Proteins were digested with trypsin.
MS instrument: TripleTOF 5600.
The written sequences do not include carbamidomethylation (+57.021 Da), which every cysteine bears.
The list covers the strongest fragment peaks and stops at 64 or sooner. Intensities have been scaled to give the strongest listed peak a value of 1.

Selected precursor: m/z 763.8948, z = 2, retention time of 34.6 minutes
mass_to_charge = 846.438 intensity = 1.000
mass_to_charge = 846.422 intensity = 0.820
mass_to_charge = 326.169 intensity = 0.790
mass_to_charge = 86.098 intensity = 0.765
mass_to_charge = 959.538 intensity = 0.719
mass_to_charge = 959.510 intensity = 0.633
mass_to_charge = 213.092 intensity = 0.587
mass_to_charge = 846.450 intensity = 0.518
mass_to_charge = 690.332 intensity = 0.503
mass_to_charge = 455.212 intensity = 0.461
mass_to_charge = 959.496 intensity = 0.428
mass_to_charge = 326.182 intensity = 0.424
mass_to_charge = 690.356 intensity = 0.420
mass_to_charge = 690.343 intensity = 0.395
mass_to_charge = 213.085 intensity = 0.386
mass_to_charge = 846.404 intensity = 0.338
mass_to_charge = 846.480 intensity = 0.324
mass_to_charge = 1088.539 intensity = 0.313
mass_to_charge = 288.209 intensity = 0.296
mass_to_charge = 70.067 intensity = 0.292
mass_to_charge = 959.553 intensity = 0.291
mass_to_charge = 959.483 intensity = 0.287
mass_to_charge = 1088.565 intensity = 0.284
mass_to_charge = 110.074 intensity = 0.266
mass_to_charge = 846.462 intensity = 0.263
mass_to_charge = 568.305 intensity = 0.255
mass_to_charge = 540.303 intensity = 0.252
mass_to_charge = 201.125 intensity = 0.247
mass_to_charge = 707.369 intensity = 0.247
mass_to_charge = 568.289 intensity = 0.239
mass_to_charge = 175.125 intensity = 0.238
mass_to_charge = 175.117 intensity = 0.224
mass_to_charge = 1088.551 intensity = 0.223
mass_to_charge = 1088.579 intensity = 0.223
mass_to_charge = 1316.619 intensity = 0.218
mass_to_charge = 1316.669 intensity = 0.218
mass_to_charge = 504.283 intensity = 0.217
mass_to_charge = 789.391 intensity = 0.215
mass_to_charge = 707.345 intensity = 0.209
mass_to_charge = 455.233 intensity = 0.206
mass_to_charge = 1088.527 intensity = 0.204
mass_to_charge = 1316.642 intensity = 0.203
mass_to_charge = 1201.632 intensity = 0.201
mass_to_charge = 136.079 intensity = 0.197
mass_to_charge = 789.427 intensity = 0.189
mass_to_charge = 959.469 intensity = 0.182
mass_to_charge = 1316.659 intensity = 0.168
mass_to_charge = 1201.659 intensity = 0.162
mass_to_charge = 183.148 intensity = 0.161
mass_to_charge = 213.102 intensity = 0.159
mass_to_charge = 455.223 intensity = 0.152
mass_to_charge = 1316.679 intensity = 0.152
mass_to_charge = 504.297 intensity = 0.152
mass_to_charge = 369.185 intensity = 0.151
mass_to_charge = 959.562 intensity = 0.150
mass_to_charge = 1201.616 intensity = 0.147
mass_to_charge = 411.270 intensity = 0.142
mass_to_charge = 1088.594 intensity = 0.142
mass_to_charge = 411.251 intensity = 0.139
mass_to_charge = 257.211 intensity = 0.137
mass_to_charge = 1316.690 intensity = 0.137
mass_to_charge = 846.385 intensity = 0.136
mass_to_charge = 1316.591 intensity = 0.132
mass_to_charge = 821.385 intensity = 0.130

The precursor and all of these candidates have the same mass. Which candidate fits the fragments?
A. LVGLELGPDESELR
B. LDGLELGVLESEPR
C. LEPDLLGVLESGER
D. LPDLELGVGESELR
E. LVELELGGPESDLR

LPDLELGVGESELR, labeled D. b and y ions matched: 3 for A, 2 for B, 7 for C, 11 for D and 2 for E.

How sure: strong
What each peak is: imm(P) 70.067, imm(L/I) 86.098, y1 175.117, a2 183.148, b3 326.169, internal PDLE 455.212, y4 504.283, a5 540.303, b5 568.305, y6 690.343, y13(2+) 707.369, y8 846.438, y9 959.510, y10 1088.565, y11 1201.632, y12 1316.669